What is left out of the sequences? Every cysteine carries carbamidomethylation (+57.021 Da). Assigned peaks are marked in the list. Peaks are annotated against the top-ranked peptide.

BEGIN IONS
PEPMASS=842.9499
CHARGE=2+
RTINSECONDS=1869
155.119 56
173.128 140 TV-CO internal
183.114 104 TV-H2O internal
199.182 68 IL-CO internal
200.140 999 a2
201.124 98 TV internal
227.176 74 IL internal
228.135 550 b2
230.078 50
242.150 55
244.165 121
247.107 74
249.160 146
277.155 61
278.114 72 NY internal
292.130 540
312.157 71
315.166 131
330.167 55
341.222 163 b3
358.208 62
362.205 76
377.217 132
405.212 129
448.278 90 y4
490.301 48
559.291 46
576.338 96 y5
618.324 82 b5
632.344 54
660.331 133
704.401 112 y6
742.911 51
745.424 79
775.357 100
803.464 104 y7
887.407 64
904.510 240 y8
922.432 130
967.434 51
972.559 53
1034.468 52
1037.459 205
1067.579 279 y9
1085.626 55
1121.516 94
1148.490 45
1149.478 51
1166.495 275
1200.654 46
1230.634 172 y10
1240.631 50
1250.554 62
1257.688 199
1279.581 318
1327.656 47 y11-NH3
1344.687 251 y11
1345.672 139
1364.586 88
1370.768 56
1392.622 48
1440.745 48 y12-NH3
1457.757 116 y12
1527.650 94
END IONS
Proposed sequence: NILNYYTVQQSTLK
Assignment confidence: very strong, 99%
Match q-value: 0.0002
Stretches of unproven order: N1-I2, S11-K14

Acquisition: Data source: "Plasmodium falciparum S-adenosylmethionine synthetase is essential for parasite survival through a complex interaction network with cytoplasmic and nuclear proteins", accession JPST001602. Conditions of this sample: organism: Plasmodium falciparum; strain: NF54; extract: streptavidin pull-down of biotinylated proteins; method: nanoLC-MS/MS Orbitrap Exploris 480 DDA positive mode. Proteolysis was carried out with trypsin. The method of fragmentation was HCD.